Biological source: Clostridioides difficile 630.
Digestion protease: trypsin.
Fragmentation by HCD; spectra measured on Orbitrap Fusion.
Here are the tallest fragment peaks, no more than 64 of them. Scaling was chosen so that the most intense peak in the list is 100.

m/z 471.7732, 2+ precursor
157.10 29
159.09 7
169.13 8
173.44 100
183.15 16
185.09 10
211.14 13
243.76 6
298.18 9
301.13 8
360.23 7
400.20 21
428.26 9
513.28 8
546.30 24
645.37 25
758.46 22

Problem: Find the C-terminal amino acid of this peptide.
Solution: K = lysine.

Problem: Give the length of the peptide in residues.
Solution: Peptide length = 8 residues.

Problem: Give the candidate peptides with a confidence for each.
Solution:
1) SPLVWNVK	99%

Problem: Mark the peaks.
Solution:
m/z 157.10: a(2)+
m/z 159.09: immonium W
m/z 183.15: internal-PL-CO
m/z 185.09: b(2)+
m/z 211.14: internal-PL
m/z 298.18: b(3)+
m/z 301.13: internal-WN
m/z 360.23: y(3)+
m/z 400.20: internal-VWN
m/z 428.26: y(7)++
m/z 513.28: internal-LVWN
m/z 546.30: y(4)+
m/z 645.37: y(5)+
m/z 758.46: y(6)+

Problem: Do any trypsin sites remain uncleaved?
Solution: It has none.

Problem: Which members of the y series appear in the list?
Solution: y3, y4, y5, y6 and y7.

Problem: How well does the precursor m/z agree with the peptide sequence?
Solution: Computed m/z 471.7740, giving -1.7 ppm error.

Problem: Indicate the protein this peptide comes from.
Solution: Transcription antiterminator, PTS operon regulator, bglG2 (bglG2, Q184V4), residues 115 to 122.